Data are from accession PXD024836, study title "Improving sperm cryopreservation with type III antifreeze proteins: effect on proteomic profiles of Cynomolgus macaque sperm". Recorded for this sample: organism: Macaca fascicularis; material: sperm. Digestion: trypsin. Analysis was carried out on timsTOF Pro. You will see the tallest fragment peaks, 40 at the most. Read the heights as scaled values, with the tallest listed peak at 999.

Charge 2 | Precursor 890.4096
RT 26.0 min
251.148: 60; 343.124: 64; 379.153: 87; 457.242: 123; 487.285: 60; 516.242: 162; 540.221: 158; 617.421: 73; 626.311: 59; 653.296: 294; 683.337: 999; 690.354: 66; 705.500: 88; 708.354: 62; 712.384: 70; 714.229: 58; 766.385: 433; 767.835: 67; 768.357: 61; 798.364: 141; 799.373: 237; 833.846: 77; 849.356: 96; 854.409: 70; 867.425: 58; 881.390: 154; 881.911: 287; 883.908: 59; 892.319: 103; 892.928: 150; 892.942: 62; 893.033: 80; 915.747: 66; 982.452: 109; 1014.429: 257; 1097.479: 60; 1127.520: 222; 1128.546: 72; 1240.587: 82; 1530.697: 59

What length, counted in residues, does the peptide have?
Peptide length = 16 residues.

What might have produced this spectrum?
1) HLC[+57.0215]EILTDDPEGGPAR, almost certain, 99%

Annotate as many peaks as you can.
y5 = 457.242, y7 = 683.337, y8 = 798.364, y10 = 1014.429, y11 = 1127.520, y12 = 1240.587, b2 = 251.148, b4 = 540.221, b5 = 653.296, b6 = 766.385, b7 = 867.425, b8 = 982.452, b9 = 1097.479, b14²⁺ = 767.835, precursor-H2O²⁺ = 881.390, internal-LC[+57.0215]EI = 516.242

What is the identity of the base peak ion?
That peak, m/z 683.337, is y7: the last 7 residues (PEGGPAR), charge 1+.